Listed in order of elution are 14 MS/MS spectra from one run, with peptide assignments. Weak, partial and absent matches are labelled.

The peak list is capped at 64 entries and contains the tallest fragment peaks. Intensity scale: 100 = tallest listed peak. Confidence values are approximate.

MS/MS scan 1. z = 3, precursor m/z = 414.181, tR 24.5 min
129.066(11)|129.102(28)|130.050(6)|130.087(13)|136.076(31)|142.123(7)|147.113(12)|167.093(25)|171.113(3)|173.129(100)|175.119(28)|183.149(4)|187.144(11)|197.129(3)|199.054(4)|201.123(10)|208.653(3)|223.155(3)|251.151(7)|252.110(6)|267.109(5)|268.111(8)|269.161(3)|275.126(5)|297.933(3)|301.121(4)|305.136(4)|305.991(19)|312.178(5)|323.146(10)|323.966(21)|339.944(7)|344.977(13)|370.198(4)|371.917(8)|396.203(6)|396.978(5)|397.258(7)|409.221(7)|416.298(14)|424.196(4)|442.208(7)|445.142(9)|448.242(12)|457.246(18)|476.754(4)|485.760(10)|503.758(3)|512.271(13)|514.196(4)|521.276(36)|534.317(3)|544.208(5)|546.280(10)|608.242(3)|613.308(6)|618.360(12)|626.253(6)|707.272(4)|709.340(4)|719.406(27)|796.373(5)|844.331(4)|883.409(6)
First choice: AGN(deam)NSSYHYAR
ID confidence: uncertain, 45%
Could also be: AGNN(deam)SSYHYAR (uncertain, 45%)
Too few site-determining ions to place the modification firmly.
Measured neutral mass: 1239.521 Da
Ions assigned, assuming the first: b2 129.066; Imm-Y 136.076; y1 175.119; y3 409.221; y7^2+ 442.208; b6-H2O 514.196; y4 546.280; y5 709.340; y6 796.373; y7 883.409

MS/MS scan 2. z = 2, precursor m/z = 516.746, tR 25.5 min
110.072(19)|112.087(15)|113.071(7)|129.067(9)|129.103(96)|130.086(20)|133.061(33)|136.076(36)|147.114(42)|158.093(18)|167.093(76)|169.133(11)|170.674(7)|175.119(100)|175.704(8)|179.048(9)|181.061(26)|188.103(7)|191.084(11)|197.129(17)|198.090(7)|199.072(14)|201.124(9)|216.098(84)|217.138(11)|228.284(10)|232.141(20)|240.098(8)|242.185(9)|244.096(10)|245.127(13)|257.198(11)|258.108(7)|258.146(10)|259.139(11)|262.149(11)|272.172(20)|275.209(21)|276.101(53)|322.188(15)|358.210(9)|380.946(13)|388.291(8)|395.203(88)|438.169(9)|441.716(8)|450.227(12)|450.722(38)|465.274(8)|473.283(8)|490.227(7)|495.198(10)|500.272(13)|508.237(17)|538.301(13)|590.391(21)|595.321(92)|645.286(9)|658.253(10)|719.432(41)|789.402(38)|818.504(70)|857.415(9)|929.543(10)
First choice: DQH(cam)GYISR
ID confidence: probable, 90%
PTMs: carbamidomethylation on H3
Formula: C43H65N15O15
Intensity explained: 44%
Measured neutral mass: 1031.477 Da
Ions assigned: Imm-H 110.072; Imm-R-NH3 112.087; Imm-Y 136.076; y1-NH3 158.093; y1 175.119; internal-IS 201.124; a2 216.098; b2 244.096; y2-NH3 245.127; y2 262.149; y3-NH3 358.210; y6^2+ 395.203; b3 438.169; y7-H2O^2+ 450.227; y7-NH3^2+ 450.722; b4 495.198; prec-NH3^2+ 508.237; y4 538.301; y5 595.321; b5 658.253; y6 789.402

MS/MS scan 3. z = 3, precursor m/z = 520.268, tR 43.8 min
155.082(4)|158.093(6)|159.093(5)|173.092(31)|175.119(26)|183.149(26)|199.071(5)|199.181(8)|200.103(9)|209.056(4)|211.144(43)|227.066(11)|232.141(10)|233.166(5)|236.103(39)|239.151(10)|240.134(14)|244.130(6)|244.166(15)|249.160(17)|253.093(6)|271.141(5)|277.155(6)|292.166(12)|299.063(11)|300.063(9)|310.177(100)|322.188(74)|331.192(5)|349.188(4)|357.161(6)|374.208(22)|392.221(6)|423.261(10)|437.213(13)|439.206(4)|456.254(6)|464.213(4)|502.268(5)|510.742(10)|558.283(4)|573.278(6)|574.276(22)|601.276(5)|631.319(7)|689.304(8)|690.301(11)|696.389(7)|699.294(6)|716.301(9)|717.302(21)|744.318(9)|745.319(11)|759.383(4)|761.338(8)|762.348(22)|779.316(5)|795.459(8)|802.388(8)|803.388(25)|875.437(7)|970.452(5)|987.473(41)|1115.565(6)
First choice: TAAAQKPMQWNSPK with an M+1 precursor
ID confidence: secure, 99%
PTMs: none
Formula: C68H108N20O20S
Intensity explained: 16%
Measured neutral mass: 1557.782 Da (M+1 peak)
Ions assigned: b2-H2O 155.082; Imm-W 159.093; b2 173.092; b3 244.130; y2 244.166; b6-H2O^2+ 277.155; y3 331.192; y9^2+ 558.283; y5 631.319; y6 759.383; y8-NH3 970.452; y8 987.473; y9 1115.565

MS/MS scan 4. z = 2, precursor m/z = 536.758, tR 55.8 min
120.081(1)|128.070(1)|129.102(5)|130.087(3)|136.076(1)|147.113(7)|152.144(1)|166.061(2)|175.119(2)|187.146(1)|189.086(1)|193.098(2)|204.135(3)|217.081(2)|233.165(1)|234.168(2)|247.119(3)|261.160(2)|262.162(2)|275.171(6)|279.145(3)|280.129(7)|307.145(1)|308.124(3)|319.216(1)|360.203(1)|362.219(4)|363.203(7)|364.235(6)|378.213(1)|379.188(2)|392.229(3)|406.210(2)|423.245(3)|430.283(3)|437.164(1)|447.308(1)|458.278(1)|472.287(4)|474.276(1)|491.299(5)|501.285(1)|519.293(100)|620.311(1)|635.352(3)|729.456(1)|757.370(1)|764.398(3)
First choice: SEVHALEC(cam)K
ID confidence: favoured, 75%
Measured neutral mass: 1071.501 Da
Ions assigned: y1-H2O 129.102; y1-NH3 130.087; y1 147.113; a2 189.086; b2 217.081; y2 307.145; y6^2+ 379.188; y5 620.311; y6 757.370

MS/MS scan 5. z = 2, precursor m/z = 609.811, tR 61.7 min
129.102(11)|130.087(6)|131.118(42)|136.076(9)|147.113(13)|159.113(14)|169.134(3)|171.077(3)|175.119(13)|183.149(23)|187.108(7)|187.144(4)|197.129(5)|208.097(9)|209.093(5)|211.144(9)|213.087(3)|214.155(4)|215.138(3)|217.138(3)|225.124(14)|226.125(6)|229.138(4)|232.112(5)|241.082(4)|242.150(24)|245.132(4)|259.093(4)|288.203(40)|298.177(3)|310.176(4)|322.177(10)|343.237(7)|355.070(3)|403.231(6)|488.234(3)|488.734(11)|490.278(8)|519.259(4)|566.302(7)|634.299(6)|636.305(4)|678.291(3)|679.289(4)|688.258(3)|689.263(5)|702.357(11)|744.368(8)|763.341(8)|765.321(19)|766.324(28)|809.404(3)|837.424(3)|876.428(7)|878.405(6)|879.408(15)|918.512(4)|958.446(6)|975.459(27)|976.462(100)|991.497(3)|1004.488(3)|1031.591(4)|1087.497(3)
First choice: LQPLSC(cam)DDIR with an M+2 precursor
ID confidence: probable, 90%
PTMs: carbamidomethylation on C6
Formula: C50H85N15O18S
Intensity explained: 53%
Measured neutral mass: 1217.607 Da (M+2 peak)
Ions assigned: y1 175.119; a2 214.155; b2-NH3 225.124; b2 242.150; y2 288.203; internal-PLS 298.177; b3-NH3 322.177; y3 403.231; y8^2+ 488.234; y8^2+ isotope 488.734; y5 678.291; y5 isotope 679.289; internal-PLSC(cam)DD 688.258; internal-PLSC(cam)DD isotope 689.263; y6 765.321; y6 isotope 766.324; y7 878.405; y7 isotope 879.408; y8 975.459; y8 isotope 976.462

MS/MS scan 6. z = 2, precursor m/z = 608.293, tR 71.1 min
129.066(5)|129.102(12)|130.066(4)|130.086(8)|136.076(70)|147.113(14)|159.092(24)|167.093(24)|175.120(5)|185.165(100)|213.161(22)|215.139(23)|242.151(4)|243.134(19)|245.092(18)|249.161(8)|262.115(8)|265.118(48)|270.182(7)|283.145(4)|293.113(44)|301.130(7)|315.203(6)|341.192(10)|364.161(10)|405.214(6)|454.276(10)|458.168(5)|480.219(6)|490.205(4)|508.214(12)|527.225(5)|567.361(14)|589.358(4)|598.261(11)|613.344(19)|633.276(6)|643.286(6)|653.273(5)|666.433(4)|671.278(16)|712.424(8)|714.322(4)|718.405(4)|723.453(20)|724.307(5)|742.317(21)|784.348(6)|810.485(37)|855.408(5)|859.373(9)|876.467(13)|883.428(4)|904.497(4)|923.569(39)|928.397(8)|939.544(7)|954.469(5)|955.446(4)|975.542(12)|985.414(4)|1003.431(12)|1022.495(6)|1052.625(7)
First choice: VIGSPEHYAWG
ID confidence: favoured, 75%
Measured neutral mass: 1214.571 Da
Ions assigned: Imm-Y 136.076; Imm-W 159.092; a2 185.165; b2 213.161; y2 262.115; b3 270.182; internal-PEH 364.161; internal-PEHY 527.225; internal-PEHYA 598.261; y5 633.276; y7 859.373; b8 883.428; y8-H2O 928.397; b9 954.469; y9-H2O 985.414; y9 1003.431

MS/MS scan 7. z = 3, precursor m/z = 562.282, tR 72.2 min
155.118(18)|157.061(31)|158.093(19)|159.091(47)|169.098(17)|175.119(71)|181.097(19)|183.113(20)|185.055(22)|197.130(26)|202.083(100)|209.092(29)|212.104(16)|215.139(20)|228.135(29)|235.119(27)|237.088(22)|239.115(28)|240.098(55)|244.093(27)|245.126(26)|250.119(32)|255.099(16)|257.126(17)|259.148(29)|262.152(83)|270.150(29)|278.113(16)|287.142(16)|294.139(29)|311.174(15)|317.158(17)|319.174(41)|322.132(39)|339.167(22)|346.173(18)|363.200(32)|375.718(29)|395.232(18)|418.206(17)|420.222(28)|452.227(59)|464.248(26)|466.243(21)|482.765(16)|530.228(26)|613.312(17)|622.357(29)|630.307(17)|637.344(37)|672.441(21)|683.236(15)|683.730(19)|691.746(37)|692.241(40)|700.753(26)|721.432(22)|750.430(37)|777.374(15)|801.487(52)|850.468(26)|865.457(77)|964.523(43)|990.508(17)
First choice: SNLENYVDIK(cam)GYGR
ID confidence: favoured, 75%
Measured neutral mass: 1683.824 Da
Ions assigned: y1-NH3 158.093; y1 175.119; b2-NH3 185.055; b2 202.083; internal-GYG 278.113; y5^2+ 319.174; y6^2+ 375.718; y4 452.227; y8^2+ 482.765; y5 637.344; y6 750.430; y7 865.457; y8 964.523

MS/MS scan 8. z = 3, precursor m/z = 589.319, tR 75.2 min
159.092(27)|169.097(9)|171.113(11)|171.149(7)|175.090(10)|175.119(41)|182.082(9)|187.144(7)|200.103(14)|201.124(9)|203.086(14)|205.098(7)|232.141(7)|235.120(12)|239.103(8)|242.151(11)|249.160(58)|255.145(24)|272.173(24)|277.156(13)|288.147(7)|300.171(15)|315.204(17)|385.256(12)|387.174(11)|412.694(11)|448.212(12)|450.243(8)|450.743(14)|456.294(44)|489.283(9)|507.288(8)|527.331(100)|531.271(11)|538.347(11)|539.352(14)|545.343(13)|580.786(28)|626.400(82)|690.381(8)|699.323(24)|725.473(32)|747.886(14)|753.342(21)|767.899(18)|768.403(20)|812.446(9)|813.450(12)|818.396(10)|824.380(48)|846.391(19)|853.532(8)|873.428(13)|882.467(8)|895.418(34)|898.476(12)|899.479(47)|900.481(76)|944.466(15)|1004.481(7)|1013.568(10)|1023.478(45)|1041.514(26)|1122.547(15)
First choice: no reliable match
Measured neutral mass: 1764.935 Da

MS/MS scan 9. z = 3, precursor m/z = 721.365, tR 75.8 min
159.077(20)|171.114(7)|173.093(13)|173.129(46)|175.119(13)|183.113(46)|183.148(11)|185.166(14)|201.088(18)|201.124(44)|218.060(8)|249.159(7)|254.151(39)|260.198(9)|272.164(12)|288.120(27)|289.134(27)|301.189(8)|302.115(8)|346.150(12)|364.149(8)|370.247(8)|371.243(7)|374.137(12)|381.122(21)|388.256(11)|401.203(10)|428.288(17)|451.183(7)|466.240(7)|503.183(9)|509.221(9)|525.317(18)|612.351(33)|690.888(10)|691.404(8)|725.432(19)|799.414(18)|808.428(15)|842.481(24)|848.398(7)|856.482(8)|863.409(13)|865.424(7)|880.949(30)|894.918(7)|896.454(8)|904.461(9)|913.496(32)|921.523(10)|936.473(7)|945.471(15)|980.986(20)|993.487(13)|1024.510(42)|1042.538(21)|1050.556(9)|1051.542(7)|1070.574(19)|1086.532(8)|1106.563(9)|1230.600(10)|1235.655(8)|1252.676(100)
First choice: ISAEYGC(cam)KPIEGMLSHQLK with an M+1 precursor
ID confidence: secure, 99%
PTMs: carbamidomethylation on C7
Formula: C94H153N25O29S2
Intensity explained: 71%
Measured neutral mass: 2161.073 Da (M+1 peak)
Ions assigned: internal-SA 159.077; internal-AE-CO 173.093; a2 173.129; b2-H2O 183.113; internal-AE 201.088; b2 201.124; internal-GC(cam) 218.060; b3-H2O 254.151; y2 260.198; b3 272.164; internal-SAE 288.120; internal-C(cam)K 289.134; internal-AEY 364.149; y3-H2O 370.247; internal-YGC(cam) 381.122; y3 388.256; b4 401.203; internal-SAEY 451.183; internal-LSHQ 466.240; internal-YGC(cam)K 509.221; y4 525.317; y5 612.351; y12^2+ 690.888; y6 725.432; y14^2+ 799.414; y7 856.482; y15^2+ 880.949; y8 913.496; y16-H2O^2+ 936.473; y16^2+ 945.471; y17^2+ 980.986; y18^2+ 1024.510; y9 1042.538; y11-NH3 1235.655; y11 1252.676

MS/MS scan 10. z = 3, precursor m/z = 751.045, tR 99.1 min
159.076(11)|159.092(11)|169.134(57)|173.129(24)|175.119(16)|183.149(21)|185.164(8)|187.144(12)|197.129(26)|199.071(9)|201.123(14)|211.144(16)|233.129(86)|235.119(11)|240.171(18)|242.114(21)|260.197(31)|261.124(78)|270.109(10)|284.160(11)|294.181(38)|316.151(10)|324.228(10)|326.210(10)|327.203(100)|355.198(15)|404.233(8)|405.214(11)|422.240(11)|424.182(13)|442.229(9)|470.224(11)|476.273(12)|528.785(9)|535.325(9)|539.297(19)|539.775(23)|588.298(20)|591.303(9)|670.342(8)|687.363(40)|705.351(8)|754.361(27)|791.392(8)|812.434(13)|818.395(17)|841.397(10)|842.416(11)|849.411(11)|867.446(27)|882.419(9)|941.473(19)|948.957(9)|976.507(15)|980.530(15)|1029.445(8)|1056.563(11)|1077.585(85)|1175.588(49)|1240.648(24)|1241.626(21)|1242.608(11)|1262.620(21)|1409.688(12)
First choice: SAT(-h2o)ISLDTAFSPHENYLQFK
ID confidence: uncertain, 50%
Could also be: SATISLD(-h2o)TAFSPHENYLQFK (outside chance, 20%); SATIS(-h2o)LDTAFSPHENYLQFK (outside chance, 10%); S(-h2o)ATISLDTAFSPHENYLQFK (outside chance, 5%)
Too few site-determining ions to place the modification firmly.
Measured neutral mass: 2250.113 Da
Ions assigned, assuming the first: b2 159.076; b3 242.114; internal-T(-h2o)IS 284.160; y2 294.181; internal-SLD 316.151; a4 327.203; b4 355.198; y3-H2O 404.233; y3-NH3 405.214; y3 422.240; b5 442.229; y4 535.325; y8^2+ 539.775; y9^2+ 588.298; b7 670.342; y11^2+ 705.351; y13^2+ 791.392; y6 812.434; y7 941.473; y16^2+ 948.957; y9 1175.588; y10 1262.620; y11 1409.688

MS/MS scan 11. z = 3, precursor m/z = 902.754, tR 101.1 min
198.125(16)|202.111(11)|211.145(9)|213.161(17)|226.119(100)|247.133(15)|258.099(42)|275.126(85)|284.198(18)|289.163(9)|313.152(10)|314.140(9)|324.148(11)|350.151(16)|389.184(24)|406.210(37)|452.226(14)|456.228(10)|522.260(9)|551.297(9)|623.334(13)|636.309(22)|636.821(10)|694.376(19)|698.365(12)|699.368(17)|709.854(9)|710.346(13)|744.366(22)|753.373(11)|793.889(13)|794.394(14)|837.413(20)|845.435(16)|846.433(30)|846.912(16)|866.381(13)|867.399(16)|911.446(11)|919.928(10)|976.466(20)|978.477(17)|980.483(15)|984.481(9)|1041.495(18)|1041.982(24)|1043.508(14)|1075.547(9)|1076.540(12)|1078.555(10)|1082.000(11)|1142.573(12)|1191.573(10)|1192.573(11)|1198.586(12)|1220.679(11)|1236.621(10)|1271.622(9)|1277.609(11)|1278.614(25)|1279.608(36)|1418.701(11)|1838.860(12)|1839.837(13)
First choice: AIVMAHAPDHVEFSVSFQDMSPQY
ID confidence: probable, 90%
PTMs: none
Formula: C121H176N30O37S2
Intensity explained: 25%
Measured neutral mass: 2705.240 Da
Ions assigned: b3 284.198; internal-SPQ 313.152; y3-H2O 389.184; b10^2+ 522.260; b6 623.334; b12^2+ 636.309; b7 694.376; b13^2+ 709.854; b14-H2O^2+ 744.366; b14^2+ 753.373; b15-H2O^2+ 793.889; b15-H2O^2+ isotope 794.394; b16-H2O^2+ 837.413; b19^2+ 1041.495; b10 1043.508; b11 1142.573; b12 1271.622; b13 1418.701; b17 1838.860

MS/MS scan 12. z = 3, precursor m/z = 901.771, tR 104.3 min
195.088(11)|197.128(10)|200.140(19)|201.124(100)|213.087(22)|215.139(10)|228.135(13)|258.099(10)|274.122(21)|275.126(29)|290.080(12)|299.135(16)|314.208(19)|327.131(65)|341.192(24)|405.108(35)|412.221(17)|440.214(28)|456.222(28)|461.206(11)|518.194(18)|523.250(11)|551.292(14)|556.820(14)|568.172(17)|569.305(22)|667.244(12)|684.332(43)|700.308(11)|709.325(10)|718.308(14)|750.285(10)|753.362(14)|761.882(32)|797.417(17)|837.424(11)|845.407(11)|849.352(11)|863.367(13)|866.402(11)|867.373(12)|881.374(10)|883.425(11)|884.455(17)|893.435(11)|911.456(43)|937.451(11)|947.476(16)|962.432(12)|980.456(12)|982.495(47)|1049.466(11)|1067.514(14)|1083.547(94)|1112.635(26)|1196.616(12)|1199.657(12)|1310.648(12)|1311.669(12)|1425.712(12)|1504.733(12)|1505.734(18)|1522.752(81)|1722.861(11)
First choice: TVLC(cam)EDYVSLPDNITANIDIDGHK with an M+1 precursor
ID confidence: secure, 99%
PTMs: carbamidomethylation on C4
Formula: C116H184N30O42S
Intensity explained: 76%
Measured neutral mass: 2702.291 Da (M+1 peak)
Ions assigned: internal-GH 195.088; internal-IT-H2O 197.128; internal-NI-CO 200.140; b2 201.124; internal-PD 213.087; internal-IT 215.139; internal-NI 228.135; internal-LC(cam) 274.122; internal-C(cam)E 290.080; b3 314.208; internal-PDN 327.131; y3 341.192; internal-C(cam)ED 405.108; internal-LPDN 440.214; y4 456.222; internal-LC(cam)ED 518.194; y5-H2O 551.292; internal-C(cam)EDY 568.172; y5 569.305; y6 684.332; b6-H2O 700.308; b6 718.308; y14-NH3^2+ 753.362; y14^2+ 761.882; y7 797.417; b7-H2O 863.367; b7 881.374; y8-H2O 893.435; y8 911.456; b8-H2O 962.432; b8 980.456; y9 982.495; b9-H2O 1049.466; y10 1083.547; y11 1196.616; y13 1425.712; y14-H2O 1504.733; y14-NH3 1505.734; y14 1522.752; y16 1722.861

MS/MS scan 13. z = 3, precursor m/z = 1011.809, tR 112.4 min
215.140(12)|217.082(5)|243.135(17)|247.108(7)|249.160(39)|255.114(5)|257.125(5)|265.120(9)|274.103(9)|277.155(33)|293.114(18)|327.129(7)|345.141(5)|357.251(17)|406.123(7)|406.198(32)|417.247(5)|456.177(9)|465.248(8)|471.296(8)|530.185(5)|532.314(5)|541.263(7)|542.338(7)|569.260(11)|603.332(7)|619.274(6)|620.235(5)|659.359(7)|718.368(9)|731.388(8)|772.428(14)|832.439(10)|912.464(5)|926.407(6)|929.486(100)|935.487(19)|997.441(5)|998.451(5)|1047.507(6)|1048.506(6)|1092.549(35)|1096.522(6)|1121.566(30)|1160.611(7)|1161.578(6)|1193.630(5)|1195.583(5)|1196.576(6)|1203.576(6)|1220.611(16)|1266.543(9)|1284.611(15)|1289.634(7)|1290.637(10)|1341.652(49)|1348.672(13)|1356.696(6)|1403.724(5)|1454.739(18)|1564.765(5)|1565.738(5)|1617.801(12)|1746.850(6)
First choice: IEFGPDEMTYTLASEGAQYPTGAWLER with an M+1 precursor
ID confidence: probable, 90%
PTMs: none
Formula: C136H198N32O45S
Intensity explained: 39%
Measured neutral mass: 3032.405 Da (M+1 peak)
Ions assigned: a2 215.140; b2 243.135; internal-GAQ 257.125; internal-SEG 274.103; internal-ASEG 345.141; y3 417.247; y8^2+ 465.248; y4 603.332; y6 731.388; y7 832.439; y8-NH3 912.464; y8 929.486; y19-H2O^2+ 1048.506; y9 1092.549; y10-NH3 1203.576; y10 1220.611; b11-H2O 1266.543; y23-H2O^2+ 1284.611; y12 1348.672; y14 1564.765; y15-H2O 1617.801

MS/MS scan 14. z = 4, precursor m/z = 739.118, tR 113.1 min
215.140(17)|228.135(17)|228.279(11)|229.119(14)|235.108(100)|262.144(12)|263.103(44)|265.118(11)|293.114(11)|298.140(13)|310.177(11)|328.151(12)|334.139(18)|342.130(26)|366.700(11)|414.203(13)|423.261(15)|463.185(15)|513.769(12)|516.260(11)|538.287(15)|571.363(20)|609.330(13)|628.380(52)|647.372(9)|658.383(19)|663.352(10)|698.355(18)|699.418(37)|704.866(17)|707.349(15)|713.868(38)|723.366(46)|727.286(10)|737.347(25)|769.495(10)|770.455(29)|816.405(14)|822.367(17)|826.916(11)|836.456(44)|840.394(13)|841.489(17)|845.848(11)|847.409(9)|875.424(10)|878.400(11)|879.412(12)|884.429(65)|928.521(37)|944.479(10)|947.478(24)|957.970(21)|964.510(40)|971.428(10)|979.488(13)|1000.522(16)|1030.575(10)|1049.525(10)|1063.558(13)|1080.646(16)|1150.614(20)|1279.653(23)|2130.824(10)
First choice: RHNPNLFFLFYEDMQN(deam)NLPSVIDK with an M+1 precursor
ID confidence: outside chance, 20%
Could also be: RHNPNLFFLFYEDMQNN(deam)LPSVIDK with an M+1 precursor (outside chance, 20%)
Measured neutral mass: 2952.443 Da (M+1 peak)
Ions assigned, assuming the first: y2 262.144; b6^2+ 366.700; b8^2+ 513.769; y6 658.383; b13^2+ 847.409; y9 1000.522

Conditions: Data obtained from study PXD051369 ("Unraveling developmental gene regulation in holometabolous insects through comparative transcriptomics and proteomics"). Sample origin: Bombyx mori. Recorded for this sample: material: whole animal; time: egg, freshly laid (white); stage: egg. The sample was digested using trypsin. Note that the data were acquired on Orbitrap Exploris 480 with HCD fragmentation.